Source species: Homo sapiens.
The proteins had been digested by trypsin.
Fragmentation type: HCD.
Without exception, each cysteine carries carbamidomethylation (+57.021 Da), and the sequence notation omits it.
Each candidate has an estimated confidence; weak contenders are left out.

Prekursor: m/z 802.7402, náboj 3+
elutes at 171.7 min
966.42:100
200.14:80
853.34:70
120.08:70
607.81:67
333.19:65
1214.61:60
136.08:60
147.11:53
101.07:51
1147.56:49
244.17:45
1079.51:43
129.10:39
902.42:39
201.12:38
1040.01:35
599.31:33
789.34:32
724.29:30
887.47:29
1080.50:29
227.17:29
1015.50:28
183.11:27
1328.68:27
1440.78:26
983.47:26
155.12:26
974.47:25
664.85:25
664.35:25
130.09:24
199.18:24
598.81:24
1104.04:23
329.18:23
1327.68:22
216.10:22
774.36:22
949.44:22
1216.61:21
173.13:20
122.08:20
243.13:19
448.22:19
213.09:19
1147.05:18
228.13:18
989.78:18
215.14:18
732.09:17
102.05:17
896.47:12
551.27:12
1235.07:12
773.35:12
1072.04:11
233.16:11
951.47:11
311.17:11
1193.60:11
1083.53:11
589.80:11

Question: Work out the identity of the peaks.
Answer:
- 147.11: y1 +K
- 333.19: y2 +W
- 448.22: y3 +D
- 724.29: y5 +M[Oxidation]E
- 853.34: y6 +E
- 966.42: y7 +I
- 1079.51: y8 +L
- 1147.05: y19(2+)
- 201.12: b2 +IS
- 329.18: b3 +Q
- 887.47: b8
- 1214.61: b11 +PTE
- 607.81: b11(2+)
- 1327.68: b12 +L
- 664.35: b12(2+)
- 1440.78: b13 +L
- 129.10: y1-H2O
- 130.09: y1-NH3
- 216.10: y3-NH3(2+)
- 902.42: y7-CH4SO
- 1015.50: y8-CH4SO
- 974.47: y16-NH3(2+)
- 183.11: b2-H2O
- 311.17: b3-H2O
- 598.81: b11-H2O(2+)
- 599.31: b11-NH3(2+)
- 173.13: a2
- 199.18: internal-LL-CO
- 215.14: internal-LT
- 227.17: internal-LL
- 243.13: internal-EL
- 101.07: imm. Q
- 102.05: imm. E
- 664.85: b12(2+) iso1
- 1328.68: b12 iso1

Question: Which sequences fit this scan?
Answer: ISQLTRMGPTELLIEM[Oxidation]EDWK
Posterior probability: 0.99

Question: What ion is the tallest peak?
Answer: m/z 966.42 corresponds to y7, i.e. the last 7 residues (IEMEDWK), charge 1+.

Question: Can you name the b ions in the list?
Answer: b2, b3, b8, b11, b12 and b13.

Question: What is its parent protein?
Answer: Fibrinogen beta chain (FGB, P02675), residues 329 to 348.

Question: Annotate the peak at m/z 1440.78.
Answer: Assignment for m/z 1440.78: b13, i.e. the first 13 residues (ISQLTRMGPTELL), charge 1+.